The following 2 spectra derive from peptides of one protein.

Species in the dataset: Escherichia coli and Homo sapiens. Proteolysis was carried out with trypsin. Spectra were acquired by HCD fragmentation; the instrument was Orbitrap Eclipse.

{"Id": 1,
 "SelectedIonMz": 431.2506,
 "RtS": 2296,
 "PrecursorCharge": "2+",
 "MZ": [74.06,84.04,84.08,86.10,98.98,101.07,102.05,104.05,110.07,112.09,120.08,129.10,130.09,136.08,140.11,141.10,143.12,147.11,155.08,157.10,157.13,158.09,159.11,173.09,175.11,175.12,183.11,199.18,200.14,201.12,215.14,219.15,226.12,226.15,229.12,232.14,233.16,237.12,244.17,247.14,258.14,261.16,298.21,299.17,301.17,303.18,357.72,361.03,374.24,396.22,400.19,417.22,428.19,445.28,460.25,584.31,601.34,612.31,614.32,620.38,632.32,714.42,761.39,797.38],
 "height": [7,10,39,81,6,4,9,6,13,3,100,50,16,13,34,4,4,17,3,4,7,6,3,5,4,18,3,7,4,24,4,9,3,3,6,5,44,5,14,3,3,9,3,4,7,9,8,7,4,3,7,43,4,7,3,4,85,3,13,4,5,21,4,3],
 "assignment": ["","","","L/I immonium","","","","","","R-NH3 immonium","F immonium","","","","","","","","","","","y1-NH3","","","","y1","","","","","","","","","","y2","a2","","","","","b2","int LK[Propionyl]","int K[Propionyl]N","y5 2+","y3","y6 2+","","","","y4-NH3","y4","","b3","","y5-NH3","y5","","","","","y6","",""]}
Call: FLK[Propionyl]NAGR
Reliability: very likely, 90%
Next best: -

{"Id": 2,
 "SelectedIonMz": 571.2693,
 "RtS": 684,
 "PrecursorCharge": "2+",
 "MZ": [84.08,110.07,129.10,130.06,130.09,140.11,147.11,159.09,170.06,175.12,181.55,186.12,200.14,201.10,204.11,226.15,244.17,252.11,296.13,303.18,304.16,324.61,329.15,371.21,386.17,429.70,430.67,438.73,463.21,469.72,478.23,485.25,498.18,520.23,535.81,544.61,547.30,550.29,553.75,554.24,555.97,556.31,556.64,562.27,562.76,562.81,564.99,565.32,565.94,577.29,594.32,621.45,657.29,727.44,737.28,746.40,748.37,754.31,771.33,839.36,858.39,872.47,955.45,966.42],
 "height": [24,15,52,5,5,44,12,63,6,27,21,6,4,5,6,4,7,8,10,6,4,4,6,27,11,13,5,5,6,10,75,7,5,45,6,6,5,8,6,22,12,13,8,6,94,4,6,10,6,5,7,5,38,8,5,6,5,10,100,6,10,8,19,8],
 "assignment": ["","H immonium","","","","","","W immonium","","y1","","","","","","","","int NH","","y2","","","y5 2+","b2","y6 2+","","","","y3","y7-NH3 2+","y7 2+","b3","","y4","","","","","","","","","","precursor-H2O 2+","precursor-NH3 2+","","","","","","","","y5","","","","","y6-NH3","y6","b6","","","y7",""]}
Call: WK[Propionyl]NHGC[Carbamidomethyl]QR
Reliability: very likely, 90%
Next best: -

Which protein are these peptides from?
Protein-glutamine gamma-glutamyltransferase 2 (TGM2, P21980, Homo sapiens).

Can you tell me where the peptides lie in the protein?
FLKNAGR (203-209), WKNHGCQR (264-271).

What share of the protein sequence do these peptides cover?
15 of 687 amino acid residues (2%).